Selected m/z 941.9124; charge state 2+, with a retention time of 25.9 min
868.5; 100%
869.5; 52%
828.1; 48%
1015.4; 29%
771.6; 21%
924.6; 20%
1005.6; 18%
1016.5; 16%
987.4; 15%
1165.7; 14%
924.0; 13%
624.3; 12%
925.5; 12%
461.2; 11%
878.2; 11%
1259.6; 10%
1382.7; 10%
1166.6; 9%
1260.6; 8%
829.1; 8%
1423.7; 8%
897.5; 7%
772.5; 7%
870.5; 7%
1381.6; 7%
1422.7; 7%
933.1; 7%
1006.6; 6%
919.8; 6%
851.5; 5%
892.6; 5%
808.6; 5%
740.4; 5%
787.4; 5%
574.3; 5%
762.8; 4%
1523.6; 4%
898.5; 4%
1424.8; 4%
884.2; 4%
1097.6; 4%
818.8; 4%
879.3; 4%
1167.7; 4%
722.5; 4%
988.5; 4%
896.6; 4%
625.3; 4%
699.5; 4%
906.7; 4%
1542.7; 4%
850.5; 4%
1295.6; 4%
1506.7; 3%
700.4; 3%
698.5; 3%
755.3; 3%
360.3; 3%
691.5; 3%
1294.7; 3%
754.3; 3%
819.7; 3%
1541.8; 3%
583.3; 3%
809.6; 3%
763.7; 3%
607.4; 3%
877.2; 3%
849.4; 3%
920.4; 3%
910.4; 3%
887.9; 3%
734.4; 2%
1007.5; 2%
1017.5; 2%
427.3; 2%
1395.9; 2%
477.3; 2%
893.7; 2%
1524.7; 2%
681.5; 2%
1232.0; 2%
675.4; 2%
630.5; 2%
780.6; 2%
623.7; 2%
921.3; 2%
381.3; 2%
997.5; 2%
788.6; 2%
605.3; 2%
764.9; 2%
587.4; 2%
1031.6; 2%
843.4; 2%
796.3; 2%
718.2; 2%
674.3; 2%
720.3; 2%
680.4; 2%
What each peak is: y3 360.3; y4 461.2; y5 624.3; y7 868.5; y8 1005.6; y9 1165.7; y11 1381.6; y12 1541.8; y13++ 828.1; b8 1015.4; b10 1259.6; b11 1422.7; y5-NH3 607.4; y7-NH3 851.5; b8-H2O 997.5; y6 or y12++ 771.6; a8 or y8-H2O 987.4; y5 iso1 625.3; y7 iso1 869.5; y8 iso1 1006.6; b8 iso1 1016.5; y9 iso1 1166.6; b10 iso1 1260.6
Call: VEIC[Carbamidomethyl]SEC[Carbamidomethyl]HPFYTGRQ - 99%
Mods: carbamidomethylation on C4 and carbamidomethylation on C7; Calculated monoisotopic mass: 1881.8138 Da; Precursor error: -1.9 ppm; Intensity explained: 56%; Bonds covered: 9 of 14; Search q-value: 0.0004; Protein: Large ribosomal subunit protein bL31 (rpmE, Q03223); Specificity: one end was not made by the enzyme

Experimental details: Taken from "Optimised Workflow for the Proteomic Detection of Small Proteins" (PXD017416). This sample is of Bacillus subtilis subsp. subtilis str. 168 origin. Sample details: strain: 168 trp+; material: cells (intracellular proteins); extract: Lys-C digest; method: LTQ Orbitrap Elite, CID. Fragmentation was carried out by CID. Fragment masses are of low resolution, good to about 0.5 m/z.